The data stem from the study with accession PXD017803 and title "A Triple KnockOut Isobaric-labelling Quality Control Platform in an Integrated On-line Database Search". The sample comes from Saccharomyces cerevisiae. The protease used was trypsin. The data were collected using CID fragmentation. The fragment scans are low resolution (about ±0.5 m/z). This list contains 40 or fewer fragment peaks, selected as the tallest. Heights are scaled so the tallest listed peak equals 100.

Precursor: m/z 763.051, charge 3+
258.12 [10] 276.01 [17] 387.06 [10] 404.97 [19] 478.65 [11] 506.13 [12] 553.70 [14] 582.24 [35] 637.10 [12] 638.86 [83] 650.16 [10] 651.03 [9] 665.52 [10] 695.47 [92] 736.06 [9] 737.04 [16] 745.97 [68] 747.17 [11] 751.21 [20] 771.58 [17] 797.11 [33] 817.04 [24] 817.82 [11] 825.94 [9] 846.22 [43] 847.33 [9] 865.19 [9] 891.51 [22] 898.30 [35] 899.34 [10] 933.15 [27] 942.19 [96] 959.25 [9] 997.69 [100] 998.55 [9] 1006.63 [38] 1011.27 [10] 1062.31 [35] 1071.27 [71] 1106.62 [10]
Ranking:
1. [+304.2054]-VDMPVIFGLLTC[+57.0215]MTEEQ (prob. 99%)
Modified residues: an iTRAQ 8-plex tag on the N-terminus and carbamidomethylation on C12 | Theoretical neutral mass: 2286.1253 Da | Intensity explained: 82% | Cleavages seen: 13 of 16 | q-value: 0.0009 | Source protein: 6,7-dimethyl-8-ribityllumazine synthase (RIB4, P50861) | Position in protein: 117-133 | Measured neutral mass: 2286.131 Da | Order not fixed by the main ion series: V1-M3, P4-V5
Peak labels: 997.69 [b15-H2O++] | 942.19 [b14++] | 695.47 [b10++] | 638.86 [b9++] | 1071.27 [b16++] | 745.97 [b11++] | 846.22 [b5] | 1006.63 [b15++] | 582.24 [b8++] | 898.30 [y7] | 797.11 [y6] | 817.04 [b12-H2O++] | 891.51 [b13++] | 404.97 [y3] | 276.01 [y2] | 737.04 [b11-H2O++] | 506.13 [y4] | 637.10 [y5] | 899.34 [y7 M+1] | 387.06 [y3-H2O] | 1106.62 [b7] | 650.16 [b3] | 1011.27 [y8] | 825.94 [b12++] | 959.25 [b6] | 847.33 [b5 M+1]